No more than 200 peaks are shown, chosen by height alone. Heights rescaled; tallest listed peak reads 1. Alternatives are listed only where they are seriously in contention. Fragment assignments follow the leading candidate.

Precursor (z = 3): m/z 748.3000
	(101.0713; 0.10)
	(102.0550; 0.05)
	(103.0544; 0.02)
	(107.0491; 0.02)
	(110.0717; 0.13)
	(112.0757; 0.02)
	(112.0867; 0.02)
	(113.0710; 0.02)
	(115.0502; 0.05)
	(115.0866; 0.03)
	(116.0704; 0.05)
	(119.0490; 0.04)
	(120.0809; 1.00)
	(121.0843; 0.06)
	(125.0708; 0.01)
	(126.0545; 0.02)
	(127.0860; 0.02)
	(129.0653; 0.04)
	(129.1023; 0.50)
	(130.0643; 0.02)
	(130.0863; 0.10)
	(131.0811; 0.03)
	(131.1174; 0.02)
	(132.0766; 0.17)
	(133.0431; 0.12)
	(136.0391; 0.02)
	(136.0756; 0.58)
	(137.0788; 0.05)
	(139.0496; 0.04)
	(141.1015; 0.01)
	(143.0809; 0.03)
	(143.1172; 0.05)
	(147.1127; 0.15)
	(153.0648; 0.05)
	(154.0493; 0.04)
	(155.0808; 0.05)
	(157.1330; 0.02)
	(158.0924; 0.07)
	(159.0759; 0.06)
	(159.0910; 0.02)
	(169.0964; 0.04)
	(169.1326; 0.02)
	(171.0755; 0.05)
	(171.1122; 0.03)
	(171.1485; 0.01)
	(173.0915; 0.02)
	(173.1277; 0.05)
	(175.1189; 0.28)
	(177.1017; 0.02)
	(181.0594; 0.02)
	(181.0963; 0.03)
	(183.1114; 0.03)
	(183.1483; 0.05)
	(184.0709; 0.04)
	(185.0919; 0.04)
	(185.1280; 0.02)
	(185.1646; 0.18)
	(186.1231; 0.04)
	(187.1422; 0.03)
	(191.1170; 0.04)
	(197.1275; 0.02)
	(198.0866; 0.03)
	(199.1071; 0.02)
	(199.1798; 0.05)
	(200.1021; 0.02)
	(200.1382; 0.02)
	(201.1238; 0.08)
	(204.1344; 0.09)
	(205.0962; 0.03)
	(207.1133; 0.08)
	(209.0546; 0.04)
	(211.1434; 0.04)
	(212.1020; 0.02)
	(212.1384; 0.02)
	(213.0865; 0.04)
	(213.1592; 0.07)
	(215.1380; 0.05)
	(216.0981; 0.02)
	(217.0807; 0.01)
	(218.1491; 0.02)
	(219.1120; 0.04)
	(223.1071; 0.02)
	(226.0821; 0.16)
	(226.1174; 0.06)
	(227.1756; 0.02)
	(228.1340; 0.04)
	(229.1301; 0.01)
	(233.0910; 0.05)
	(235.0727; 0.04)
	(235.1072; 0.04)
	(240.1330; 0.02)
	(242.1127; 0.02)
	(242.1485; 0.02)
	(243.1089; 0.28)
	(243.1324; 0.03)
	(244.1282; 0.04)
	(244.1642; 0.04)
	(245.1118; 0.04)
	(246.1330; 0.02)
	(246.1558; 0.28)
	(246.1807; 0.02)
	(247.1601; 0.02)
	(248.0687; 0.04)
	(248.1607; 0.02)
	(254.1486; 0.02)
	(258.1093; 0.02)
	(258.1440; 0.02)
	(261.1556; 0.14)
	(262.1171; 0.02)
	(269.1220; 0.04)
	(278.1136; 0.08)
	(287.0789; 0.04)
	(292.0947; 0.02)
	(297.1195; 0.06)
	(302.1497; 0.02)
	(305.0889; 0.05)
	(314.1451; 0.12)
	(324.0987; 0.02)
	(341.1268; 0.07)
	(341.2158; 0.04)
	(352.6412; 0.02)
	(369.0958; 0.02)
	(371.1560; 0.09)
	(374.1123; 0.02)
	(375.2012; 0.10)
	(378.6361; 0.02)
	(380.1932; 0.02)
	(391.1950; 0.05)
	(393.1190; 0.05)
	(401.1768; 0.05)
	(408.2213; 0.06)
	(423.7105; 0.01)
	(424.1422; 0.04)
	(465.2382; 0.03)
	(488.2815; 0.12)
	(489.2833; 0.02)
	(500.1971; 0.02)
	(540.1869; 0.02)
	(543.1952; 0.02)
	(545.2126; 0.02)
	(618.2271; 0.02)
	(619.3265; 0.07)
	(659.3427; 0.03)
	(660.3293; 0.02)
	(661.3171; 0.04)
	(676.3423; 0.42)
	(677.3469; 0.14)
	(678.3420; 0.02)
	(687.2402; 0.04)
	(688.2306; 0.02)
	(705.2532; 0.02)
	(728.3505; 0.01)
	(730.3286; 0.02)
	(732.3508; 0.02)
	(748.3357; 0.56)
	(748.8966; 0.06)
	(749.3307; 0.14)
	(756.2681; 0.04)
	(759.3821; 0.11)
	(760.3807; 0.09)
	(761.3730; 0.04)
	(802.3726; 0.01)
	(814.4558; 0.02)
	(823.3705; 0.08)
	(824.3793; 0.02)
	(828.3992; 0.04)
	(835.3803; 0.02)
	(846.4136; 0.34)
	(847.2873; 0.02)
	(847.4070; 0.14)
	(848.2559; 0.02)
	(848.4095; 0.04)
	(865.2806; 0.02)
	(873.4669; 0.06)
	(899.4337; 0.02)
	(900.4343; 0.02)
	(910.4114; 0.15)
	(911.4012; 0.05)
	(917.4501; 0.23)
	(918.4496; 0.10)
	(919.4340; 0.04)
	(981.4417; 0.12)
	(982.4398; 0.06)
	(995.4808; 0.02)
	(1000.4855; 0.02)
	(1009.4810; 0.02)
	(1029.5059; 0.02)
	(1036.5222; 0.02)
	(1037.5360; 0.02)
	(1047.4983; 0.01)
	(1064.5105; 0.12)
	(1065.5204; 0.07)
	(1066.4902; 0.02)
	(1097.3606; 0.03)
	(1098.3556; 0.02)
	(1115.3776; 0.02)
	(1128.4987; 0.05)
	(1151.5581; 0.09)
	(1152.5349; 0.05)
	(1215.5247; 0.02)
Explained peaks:
- y(1) +R, 175.1189
- y(2) +A, 246.1558
- y(3) +E, 375.2012
- y(4) +L, 488.2815
- y(5) +M, 619.3265
- y(6) +G, 676.3423
- y(7) +M(ox), 823.3705
- y(8) +S, 910.4114
- y(9) +A, 981.4417
- b(2) +NQ, 243.1089
- b(3) +A, 314.1451
- b(4) +S, 401.1768
- b(6) +C(cam)G, 618.2271
- b(7) +S, 705.2532
- b(8) +C(cam), 865.2806
- b(10) +YS, 1115.3776
- y(1)-NH3, 158.0924
- y(2)-NH3, 229.1301
- y(7)-CH4SO, 759.3821
- y(8)-CH4SO, 846.4136
- y(9)-CH4SO, 917.4501
- y(10)-CH4SO, 1064.5105
- b(2)-NH3, 226.0821
- b(3)-NH3, 297.1195
- b(5)-H2O, 543.1952
- b(7)-NH3, 688.2306
- b(8)-H2O, 847.2873
- b(8)-NH3, 848.2559
- internal-AS-CO, 131.0811
- internal-AS, 159.0759
- internal-FA-CO, 191.1170
- internal-QA, 200.1021
- internal-SF-CO, 207.1133
- internal-LE-CO, 215.1380
- internal-FA, 219.1120
- internal-SM(ox), 235.0727
- internal-SF, 235.1072
- internal-LE, 243.1324
- internal-SC(cam), 248.0687
- internal-SC(cam)G-H2O, 287.0789
- internal-SM(ox)G, 292.0947
- internal-GML, 302.1497
- internal-SC(cam)G, 305.0889
- internal-C(cam)Y, 324.0987
- imm(Q), 101.0713
- imm(E), 102.0550
- imm(R-NH3), 112.0867
- imm(F), 120.0809
- imm(C(cam)), 133.0431
- imm(Y), 136.0756
- imm(F) isotope, 121.0843
- imm(Y) isotope, 137.0788
- y(2) isotope, 247.1601
- y(4) isotope, 489.2833
- y(6) isotope, 677.3469
- y(7)-CH4SO isotope, 760.3807
- y(7) isotope, 824.3793
- y(9)-CH4SO isotope, 918.4496
- y(9) isotope, 982.4398
- y(10)-CH4SO isotope, 1065.5204
Putative IDs: {"NQASC(cam)GSC(cam)YSFASM(ox)GMLEAR": "90%"}
Calculated monoisotopic mass: 2241.8911 Da | Error: -5.8 ppm | Intensity explained: 51% | Bond coverage: 16 of 19 | Source protein: Dipeptidyl peptidase 1 (CTSC, P53634) | Organism: Homo sapiens | Observed mass: 2241.878 Da | Order not fixed by the main ion series: N1-Q2, C5-G6, Y9-S10

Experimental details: Material from Homo sapiens was analysed. Conditions of this sample: material: peripheral blood mononuclear cells; treatment: inflammatory stimulation; extract: cytoplasmic protein fraction; method: Q Exactive, shotgun LC-MS/MS. Cleavage enzyme: trypsin. Note that fragmentation was by HCD.